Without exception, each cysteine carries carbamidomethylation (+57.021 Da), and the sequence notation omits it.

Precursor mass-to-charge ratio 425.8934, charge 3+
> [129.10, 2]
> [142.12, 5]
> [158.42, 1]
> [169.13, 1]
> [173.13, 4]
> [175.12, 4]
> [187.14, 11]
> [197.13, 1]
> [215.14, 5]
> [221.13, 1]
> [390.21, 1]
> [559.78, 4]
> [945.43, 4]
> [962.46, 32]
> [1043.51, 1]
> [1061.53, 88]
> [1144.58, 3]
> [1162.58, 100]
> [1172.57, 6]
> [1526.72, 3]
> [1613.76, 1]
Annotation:
- y1 +R, 175.12
- y3 +SQ, 390.21
- y8, 962.46
- y9 +V, 1061.53
- y10 +T, 1162.58
- b2 +IT, 215.14
- y8-NH3, 945.43
- y10-H2O, 1144.58
- b2-H2O, 197.13
- a2, 187.14
Top hit: ITVGTREESQR (almost certain, 99%)
PTMs: none | Calculated mass: 1274.6579 Da | Precursor mass error: +0.4 ppm | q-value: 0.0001 | Protein: Histidinol-phosphate aminotransferase (hisC, Q9S5G6) | Residues: 336-346 | Taxon: Escherichia coli | Observed mass: 1274.658 Da | Order taken from the database: G4-E8, S9-Q10

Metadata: The biological material was derived from Escherichia coli. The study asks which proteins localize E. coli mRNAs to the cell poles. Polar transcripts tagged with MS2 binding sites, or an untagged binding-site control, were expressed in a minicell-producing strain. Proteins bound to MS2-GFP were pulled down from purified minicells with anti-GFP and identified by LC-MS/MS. Sample details: strain: chi1488 (minicell-producing); material: minicells (cell poles); extract: anti-GFP pull-down of MS2-GFP-bound RNA, on-bead tryptic digest. Digestion was done with trypsin. Acquisition instrument: Q Exactive Plus. Charge deconvolution was applied to those fragments whose charge was readable.